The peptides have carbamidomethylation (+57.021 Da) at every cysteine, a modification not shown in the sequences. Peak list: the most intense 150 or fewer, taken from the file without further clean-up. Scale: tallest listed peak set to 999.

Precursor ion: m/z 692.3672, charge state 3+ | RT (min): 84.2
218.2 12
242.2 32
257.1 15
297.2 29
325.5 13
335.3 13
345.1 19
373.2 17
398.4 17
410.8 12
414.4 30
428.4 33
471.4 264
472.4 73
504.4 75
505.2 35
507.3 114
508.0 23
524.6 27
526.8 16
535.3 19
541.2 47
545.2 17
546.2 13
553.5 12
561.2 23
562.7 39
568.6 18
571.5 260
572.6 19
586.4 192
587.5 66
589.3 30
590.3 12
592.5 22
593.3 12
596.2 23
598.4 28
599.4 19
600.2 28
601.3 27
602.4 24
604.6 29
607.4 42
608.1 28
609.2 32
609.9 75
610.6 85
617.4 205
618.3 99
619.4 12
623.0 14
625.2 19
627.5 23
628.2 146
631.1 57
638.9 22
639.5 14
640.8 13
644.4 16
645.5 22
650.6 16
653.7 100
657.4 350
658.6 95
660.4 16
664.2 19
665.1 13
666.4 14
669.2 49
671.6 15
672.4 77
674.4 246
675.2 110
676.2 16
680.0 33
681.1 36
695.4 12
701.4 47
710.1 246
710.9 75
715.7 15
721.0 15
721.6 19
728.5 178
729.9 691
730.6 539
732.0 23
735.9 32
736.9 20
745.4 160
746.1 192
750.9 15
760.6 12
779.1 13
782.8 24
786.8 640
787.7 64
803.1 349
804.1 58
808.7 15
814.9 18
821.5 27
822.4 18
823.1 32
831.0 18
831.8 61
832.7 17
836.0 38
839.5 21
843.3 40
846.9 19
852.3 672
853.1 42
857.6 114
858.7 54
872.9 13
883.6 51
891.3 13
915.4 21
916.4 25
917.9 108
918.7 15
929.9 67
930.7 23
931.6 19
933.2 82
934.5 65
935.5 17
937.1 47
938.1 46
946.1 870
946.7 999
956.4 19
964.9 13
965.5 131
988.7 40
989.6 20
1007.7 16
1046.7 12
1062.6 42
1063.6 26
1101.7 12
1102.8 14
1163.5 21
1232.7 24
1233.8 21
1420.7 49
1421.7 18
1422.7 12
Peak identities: 414.4 y4 | 471.4 y5 +G | 586.4 y6 +D | 657.4 y7 +A | 728.5 y8 +A | 857.6 y9 +E | 507.3 y10++ +R | 571.5 y11++ +Q | 628.2 y12++ +L | 729.9 y14++ +GF | 786.8 y15++ +L | 852.3 y16++ +M | 917.9 y17++ +M | 946.1 y18++ +G | 242.2 b3 +ALG | 504.4 b5 +MM | 617.4 b6 +L | 821.5 b8 +GF | 934.5 b9 +L | 1062.6 b10 +Q | 609.9 b11++ +R | 710.1 b13++ +EA | 745.4 b14++ +A | 803.1 b15++ +D | 839.5 y9-H2O | 674.4 b7 or b12++ | 472.4 y5 isotope | 587.5 y6 isotope | 618.3 b6 isotope | 658.6 y7 isotope | 822.4 b8 isotope | 858.7 y9 isotope | 935.5 b9 isotope | 1063.6 b10 isotope
Rank 1: ALGMMLGFLQREAADGPVAK 0.99
Modified residues: none
Monoisotopic mass: 2074.0704 Da
Backbone bonds with an ion: 14 of 19
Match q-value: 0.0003
Precursor neutral mass: 2074.080 Da
Residues the ladder does not order: A1-L2, G7-F8, P17-K20

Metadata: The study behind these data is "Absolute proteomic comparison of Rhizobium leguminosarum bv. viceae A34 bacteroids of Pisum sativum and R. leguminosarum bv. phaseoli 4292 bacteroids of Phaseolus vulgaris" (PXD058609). Experimental condition: material: root nodule bacteroids. Peptides were generated by digestion with trypsin. Recorded with CID fragmentation (instrument: LTQ Orbitrap). Fragments were measured at unit resolution, so match them within 0.5 m/z.